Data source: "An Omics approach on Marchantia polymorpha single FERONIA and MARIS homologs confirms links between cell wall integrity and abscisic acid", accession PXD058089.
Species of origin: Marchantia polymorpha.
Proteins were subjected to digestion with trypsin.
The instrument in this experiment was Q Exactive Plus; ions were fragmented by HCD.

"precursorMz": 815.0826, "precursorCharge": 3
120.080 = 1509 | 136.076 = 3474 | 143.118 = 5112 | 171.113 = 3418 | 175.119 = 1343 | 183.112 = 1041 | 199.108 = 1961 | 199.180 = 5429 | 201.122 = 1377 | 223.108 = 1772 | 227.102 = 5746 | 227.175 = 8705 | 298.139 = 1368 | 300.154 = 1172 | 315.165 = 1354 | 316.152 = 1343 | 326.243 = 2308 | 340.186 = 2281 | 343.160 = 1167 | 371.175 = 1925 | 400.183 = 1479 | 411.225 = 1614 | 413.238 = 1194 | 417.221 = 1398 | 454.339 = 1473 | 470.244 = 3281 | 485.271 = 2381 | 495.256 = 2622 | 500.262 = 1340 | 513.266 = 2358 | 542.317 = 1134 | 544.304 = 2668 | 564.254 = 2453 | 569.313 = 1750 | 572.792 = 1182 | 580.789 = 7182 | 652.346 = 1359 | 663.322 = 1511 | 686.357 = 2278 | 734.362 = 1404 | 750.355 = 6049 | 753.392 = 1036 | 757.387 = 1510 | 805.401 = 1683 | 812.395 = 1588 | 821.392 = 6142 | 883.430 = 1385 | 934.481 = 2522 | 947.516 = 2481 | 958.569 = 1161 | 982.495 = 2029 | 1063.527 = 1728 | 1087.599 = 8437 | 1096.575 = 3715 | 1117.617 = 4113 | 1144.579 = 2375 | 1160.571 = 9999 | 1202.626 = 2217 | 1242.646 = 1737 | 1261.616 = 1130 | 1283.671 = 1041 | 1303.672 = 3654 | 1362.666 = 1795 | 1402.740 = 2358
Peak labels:
a2	143.118
b2	171.113
y1	175.119
int TTP	300.154
a4	315.165
int PEI	340.186
b4	343.160
int PMAA	371.175
b5	400.183
int PEIA	411.225
y3	417.221
int PMAAV	470.244
a6	485.271
b6-H2O	495.256
b6	513.266
y4	564.254
int PMAAVV	569.313
y10^2+	580.789
y5	663.322
y6-CH4SO	686.357
y6	750.355
b9	812.395
y7	821.392
b10	883.430
y8	934.481
b11	982.495
y9	1063.527
y10-CH4SO	1096.575
y10	1160.571
y11	1261.616
b14	1283.671
y12	1362.666
Best hit: GIGN[+0.9840]GLPMAAVVTTPEIASVM[+15.9949]NQR (95%)
Calculated monoisotopic mass: 2442.2247 Da
Explained intensity: 52%
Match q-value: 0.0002
Species: Marchantia polymorpha